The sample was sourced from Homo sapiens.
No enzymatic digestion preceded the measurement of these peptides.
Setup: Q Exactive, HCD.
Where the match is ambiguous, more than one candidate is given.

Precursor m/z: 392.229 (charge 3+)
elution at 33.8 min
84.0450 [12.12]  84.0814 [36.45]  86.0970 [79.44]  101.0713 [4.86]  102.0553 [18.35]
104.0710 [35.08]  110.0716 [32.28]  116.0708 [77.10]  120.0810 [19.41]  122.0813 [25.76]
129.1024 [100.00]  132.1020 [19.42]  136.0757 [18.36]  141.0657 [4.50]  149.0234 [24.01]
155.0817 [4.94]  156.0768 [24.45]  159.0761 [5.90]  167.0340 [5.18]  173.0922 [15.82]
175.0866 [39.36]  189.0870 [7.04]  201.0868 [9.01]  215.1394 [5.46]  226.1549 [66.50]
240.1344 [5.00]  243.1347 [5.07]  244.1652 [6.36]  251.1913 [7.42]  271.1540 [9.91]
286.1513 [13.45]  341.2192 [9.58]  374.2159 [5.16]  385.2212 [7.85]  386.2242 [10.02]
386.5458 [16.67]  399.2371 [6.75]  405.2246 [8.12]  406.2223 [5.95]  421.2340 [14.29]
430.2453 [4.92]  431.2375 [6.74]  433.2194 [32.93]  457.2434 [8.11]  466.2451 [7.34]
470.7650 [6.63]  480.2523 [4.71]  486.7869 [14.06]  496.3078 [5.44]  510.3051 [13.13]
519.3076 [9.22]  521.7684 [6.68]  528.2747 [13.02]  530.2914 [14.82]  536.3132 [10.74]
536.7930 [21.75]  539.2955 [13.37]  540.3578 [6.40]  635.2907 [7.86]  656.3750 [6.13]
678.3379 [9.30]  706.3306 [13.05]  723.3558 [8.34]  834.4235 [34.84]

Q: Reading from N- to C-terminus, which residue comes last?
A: Histidine, H.

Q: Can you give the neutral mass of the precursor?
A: The expression (m/z − 1.00728) × 3 evaluates to 1173.665 Da.

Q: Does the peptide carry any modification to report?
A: No.

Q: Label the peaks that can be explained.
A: y1 at 156.0768, y3 at 406.2223, y4 at 519.3076, b2 at 286.1513, b3 at 399.2371, b4 at 528.2747, b5 at 656.3750, b8++ at 510.3051, precursor-H2O+++ at 386.2242, E-H2O immonium at 84.0450, K-NH3 immonium at 84.0814, L/I immonium at 86.0970, E immonium at 102.0553, H immonium at 110.0716

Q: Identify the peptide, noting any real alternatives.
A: {"REIEKLLHH": "99%"}

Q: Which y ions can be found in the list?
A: y1, y3 and y4.

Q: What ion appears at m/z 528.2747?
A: Ion: b4. m/z: 528.2747. Corresponds to the first 4 residues (REIE), charge 1+.

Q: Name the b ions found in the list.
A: b2, b3, b4, b5 and b8.

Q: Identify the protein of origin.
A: Angiogenic factor with G patch and FHA domains 1 (AGGF1, Q8N302), residues 44 to 52.